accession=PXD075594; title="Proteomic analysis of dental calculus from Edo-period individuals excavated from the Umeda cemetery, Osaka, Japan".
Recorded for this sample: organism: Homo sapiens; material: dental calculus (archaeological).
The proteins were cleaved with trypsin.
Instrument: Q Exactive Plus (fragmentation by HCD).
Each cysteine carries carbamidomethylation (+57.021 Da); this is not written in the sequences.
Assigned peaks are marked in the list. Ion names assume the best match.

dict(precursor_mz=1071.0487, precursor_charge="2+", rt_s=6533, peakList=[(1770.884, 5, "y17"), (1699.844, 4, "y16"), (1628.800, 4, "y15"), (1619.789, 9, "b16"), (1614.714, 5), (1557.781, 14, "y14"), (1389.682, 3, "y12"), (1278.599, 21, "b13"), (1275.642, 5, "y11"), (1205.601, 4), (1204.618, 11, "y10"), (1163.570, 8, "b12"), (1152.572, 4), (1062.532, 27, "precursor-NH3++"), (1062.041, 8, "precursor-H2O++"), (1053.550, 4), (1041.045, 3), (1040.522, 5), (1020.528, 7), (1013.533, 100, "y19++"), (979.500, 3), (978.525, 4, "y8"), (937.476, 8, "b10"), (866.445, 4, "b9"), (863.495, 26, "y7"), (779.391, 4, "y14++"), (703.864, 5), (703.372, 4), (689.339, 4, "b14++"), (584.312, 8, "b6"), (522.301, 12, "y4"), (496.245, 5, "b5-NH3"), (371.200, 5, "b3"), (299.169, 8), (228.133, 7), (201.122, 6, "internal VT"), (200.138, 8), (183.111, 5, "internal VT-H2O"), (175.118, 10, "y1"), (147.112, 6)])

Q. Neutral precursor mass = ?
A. Mass (neutral) 2140.083 Da, computed as (m/z − 1.00728) × 2.

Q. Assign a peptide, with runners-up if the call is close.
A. {"DVRAAAPANAPEDVIEFVTR": 0.99}

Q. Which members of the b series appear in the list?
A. b3, b6, b9, b10, b12, b13, b14 and b16.